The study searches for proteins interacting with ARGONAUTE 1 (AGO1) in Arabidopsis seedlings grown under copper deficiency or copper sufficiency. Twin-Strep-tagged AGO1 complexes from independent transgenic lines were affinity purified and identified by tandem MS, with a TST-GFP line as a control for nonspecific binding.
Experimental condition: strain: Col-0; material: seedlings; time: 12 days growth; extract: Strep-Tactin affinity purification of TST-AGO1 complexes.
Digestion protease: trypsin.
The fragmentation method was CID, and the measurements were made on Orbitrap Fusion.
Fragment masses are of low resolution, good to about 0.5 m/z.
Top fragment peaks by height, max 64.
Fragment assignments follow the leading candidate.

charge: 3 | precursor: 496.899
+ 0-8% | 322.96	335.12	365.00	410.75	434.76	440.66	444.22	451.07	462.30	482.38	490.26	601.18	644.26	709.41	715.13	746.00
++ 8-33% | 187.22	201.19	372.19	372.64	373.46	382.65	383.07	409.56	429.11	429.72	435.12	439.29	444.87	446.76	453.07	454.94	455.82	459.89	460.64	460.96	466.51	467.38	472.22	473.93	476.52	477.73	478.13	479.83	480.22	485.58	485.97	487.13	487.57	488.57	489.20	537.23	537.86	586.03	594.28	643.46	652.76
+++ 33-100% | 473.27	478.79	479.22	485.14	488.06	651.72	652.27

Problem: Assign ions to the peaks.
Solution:
- 187.22: b2
- 372.19: y7^2+
- 429.72: y8^2+
- 473.27: y4
- 537.23: y10^2+ or b11^2+
- 651.72: y12^2+
- 709.41: y13^2+

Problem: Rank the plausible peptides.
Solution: ADDNSQDGRGGLQR (high)